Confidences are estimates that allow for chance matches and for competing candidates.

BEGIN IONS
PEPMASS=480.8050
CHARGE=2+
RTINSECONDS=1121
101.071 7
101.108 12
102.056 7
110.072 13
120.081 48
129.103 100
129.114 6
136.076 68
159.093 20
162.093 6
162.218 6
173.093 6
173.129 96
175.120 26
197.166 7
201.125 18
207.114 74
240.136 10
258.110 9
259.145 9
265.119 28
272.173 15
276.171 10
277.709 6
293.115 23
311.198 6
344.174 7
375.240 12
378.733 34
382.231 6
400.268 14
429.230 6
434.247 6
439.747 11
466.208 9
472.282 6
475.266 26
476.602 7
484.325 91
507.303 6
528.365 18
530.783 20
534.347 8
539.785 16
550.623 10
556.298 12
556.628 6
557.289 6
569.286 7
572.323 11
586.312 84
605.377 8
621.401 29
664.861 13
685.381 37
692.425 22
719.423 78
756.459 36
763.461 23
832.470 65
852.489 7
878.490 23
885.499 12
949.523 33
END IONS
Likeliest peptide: KINAVFIR
ID confidence: 90%
PTMs: none | Elemental formula: C45H77N13O10 | Theoretical neutral mass: 959.5916 Da | Mass error: +4.0 ppm | Intensity explained: 13% | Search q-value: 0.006 | Residues whose order the peaks leave open: K1-I2, V5-I7
Peaks accounted for: 101.108 = a1; 120.081 = Imm-F; 129.114 = Imm-R; 175.120 = y1; 472.282 = p-NH3^2; 534.347 = y4; 605.377 = y5; 719.423 = y6
Probable co-eluting peptide: SLYEADAAHPIVR, charge 3, m/z 481.25; its peaks: 201.125 = b2; 484.325 = y4; 692.425 = y6; 763.461 = y7; 878.490 = y8; 949.523 = y9

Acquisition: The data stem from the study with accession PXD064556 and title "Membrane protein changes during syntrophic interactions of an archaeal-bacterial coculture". Organisms in this study: Nitratidesulfovibrio vulgaris str. Hildenborough and Methanococcus maripaludis S2. Sample details: material: whole cells; medium: CCMA medium, anaerobic, 37 °C; time: stationary phase. Digestion: trypsin. Data were collected with HCD fragmentation on Orbitrap Exploris 480.